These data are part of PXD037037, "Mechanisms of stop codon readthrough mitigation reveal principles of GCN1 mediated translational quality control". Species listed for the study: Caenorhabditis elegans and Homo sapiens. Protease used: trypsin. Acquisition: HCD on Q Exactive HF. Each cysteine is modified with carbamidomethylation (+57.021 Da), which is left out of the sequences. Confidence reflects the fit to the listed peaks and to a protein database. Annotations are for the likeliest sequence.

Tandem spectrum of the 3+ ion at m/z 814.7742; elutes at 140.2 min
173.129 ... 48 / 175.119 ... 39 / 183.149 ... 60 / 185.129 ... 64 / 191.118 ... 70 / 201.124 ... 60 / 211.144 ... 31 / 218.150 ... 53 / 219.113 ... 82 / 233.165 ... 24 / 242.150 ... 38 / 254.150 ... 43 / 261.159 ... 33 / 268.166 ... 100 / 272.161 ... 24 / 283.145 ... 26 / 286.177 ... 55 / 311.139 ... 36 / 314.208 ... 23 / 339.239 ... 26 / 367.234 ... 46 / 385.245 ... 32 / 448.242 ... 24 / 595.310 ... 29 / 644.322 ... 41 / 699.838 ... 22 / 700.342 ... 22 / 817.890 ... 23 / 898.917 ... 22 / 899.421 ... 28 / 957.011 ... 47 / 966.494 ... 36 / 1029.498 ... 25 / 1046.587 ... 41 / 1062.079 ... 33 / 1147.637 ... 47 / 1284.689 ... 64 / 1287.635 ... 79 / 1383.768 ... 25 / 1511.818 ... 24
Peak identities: 175.119 = y1; 191.118 = a2; 219.113 = b2; 957.011 = y17^2; 1046.587 = y9; 1062.079 = y19^2; 1147.637 = y10; 1284.689 = y11; 1383.768 = y12; 1511.818 = y13
Peptide candidates:
- AFTPLTSNVQVHTSLEQLSTIR [fairly high, 90%]
Modifications: none
Chemical formula: C107H176N30O35
Monoisotopic mass: 2441.2914 Da
Mass error: +3.8 ppm
Share of listed intensity explained: 29%
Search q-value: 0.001
From protein: Phosphoethanolamine N-methyltransferase 2 (pmt-2, Q22993)
Position in protein: 42-63
Species: Caenorhabditis elegans
Residues the ladder does not order: A1-F2, P4-L5, T6-V9, S14-I21